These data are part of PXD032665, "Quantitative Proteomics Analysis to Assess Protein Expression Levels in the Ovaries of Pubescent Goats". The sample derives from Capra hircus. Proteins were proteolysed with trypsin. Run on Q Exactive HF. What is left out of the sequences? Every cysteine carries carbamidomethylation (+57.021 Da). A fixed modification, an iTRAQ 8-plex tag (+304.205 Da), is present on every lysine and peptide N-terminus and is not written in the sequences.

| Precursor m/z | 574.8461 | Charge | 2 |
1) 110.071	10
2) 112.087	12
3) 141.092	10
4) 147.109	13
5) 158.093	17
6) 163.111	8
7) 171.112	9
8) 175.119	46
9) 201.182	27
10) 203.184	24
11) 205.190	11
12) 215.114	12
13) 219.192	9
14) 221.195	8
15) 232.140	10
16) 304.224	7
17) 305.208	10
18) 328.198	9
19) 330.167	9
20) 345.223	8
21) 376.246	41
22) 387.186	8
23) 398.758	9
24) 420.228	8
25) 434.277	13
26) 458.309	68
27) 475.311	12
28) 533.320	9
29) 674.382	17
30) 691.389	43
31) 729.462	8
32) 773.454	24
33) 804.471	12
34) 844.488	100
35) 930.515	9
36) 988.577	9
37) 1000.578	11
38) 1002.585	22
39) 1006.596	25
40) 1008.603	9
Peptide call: AVTDLLGR, 0.99
Modified residues: only the fixed ones
Theoretical neutral mass: 1147.6868 Da
Cleavages seen: 6 of 7
Protein match: Actin nucleation-promoting factor WASL (WASL, A0A8C2RQY1)
Taxon: Capra hircus
Assigned peaks:
112.087 imm(R-17)
158.093 y1-17
171.112 internal LG
175.119 y1
215.114 y2-17
232.140 y2
328.198 y3-17
330.167 internal TDL
345.223 y3
376.246 b1
458.309 y4
475.311 b2
674.382 y6
691.389 b4
773.454 y7
804.471 b5